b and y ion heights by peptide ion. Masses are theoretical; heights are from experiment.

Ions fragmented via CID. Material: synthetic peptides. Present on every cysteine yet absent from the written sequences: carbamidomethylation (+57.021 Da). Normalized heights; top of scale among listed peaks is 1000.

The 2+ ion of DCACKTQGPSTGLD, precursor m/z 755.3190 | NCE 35
247.129=22 (y(2)) / 276.065=77 (b(2)) / 304.150=41 (y(3)) / 347.102=90 (b(3)) / 405.198=105 (y(4)) / 432.671=2 (b(7)^2) / 461.181=11 (b(8)^2) / 492.230=30 (y(5)) / 502.256=9 (y(10)^2) / 507.133=207 (b(4)) /
509.708=15 (b(9)^2) / 553.224=24 (b(10)^2) / 582.272=28 (y(11)^2) / 589.283=520 (y(6)) / 603.748=89 (b(11)^2) / 617.790=184 (y(12)^2) / 632.258=168 (b(12)^2) / 635.228=216 (b(5)) / 646.304=1000 (y(7)) / 688.800=827 (b(13)^2) /
697.806=116 (y(13)^2) / 736.275=311 (b(6)) / 774.363=170 (y(8)) / 864.334=971 (b(7)) / 875.411=286 (y(9)) / 921.355=470 (b(8)) / 1003.505=281 (y(10)) / 1018.408=55 (b(9)) / 1105.440=159 (b(10)) / 1163.536=255 (y(11)) /
1206.488=188 (b(11)) / 1234.573=173 (y(12)) / 1263.509=40 (b(12)) / 1376.593=1 (b(13)) / 1394.604=1 (y(13))

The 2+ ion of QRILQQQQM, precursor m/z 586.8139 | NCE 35
256.171=4 (b(4)^2) / 278.117=205 (y(2)) / 285.167=101 (b(2)) / 320.200=21 (b(5)^2) / 384.230=22 (b(6)^2) / 398.251=67 (b(3)) / 406.175=84 (y(3)) / 448.259=133 (b(7)^2) / 511.335=384 (b(4)) / 512.288=1000 (b(8)^2) /
534.234=252 (y(4)) / 639.394=332 (b(5)) / 662.293=186 (y(5)) / 767.452=214 (b(6)) / 775.377=70 (y(6)) / 888.461=134 (y(7)) / 895.511=313 (b(7)) / 1023.569=24 (b(8)) / 1044.562=9 (y(8))

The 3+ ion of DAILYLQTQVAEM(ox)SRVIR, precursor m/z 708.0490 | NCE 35
272.190=17 (y(4)^2) / 288.203=85 (y(2)) / 300.155=203 (b(3)) / 315.706=11 (y(5)^2) / 387.271=8 (y(3)) / 389.224=22 (y(6)^2) / 413.239=148 (b(4)) / 453.745=50 (y(7)^2) / 489.263=46 (y(8)^2) / 538.798=56 (y(9)^2) /
543.373=16 (y(4)) / 576.303=112 (b(5)) / 602.827=71 (y(10)^2) / 630.405=10 (y(5)) / 653.351=102 (y(11)^2) / 689.387=208 (b(6)) / 717.380=75 (y(12)^2) / 773.922=557 (y(13)^2) / 777.440=9 (y(6)) / 817.445=27 (b(7)) /
855.454=1000 (y(14)^2) / 906.483=9 (y(7)) / 911.996=958 (y(15)^2) / 917.972=15 (b(16)^2) / 918.493=26 (b(8)) / 968.538=87 (y(16)^2) / 974.514=18 (b(17)^2) / 977.520=7 (y(8)) / 1046.552=10 (b(9)) / 1076.588=33 (y(9)) /
1145.620=17 (b(10)) / 1204.647=37 (y(10)) / 1216.657=12 (b(11)) / 1492.735=1 (b(13))

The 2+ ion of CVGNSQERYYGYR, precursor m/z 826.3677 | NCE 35
260.106=73 (b(2)) / 317.128=124 (b(3)) / 338.182=81 (y(2)) / 395.204=271 (y(3)) / 431.171=98 (b(4)) / 439.219=199 (y(6)^2) / 466.206=29 (b(8)^2) / 503.741=44 (y(7)^2) / 518.203=65 (b(5)) / 558.267=586 (y(4)) /
567.770=159 (y(8)^2) / 611.286=293 (y(9)^2) / 629.269=66 (b(10)^2) / 646.261=44 (b(6)) / 657.780=64 (b(11)^2) / 668.307=134 (y(10)^2) / 696.818=211 (y(11)^2) / 721.330=1000 (y(5)) / 739.312=81 (b(12)^2) / 746.352=208 (y(12)^2) /
775.304=156 (b(7)) / 877.432=812 (y(6)) / 931.405=514 (b(8)) / 1006.474=36 (y(7)) / 1094.468=262 (b(9)) / 1134.533=12 (y(8)) / 1221.565=26 (y(9)) / 1257.532=510 (b(10)) / 1314.553=282 (b(11)) / 1335.608=7 (y(10)) /
1392.629=21 (y(11)) / 1477.616=783 (b(12))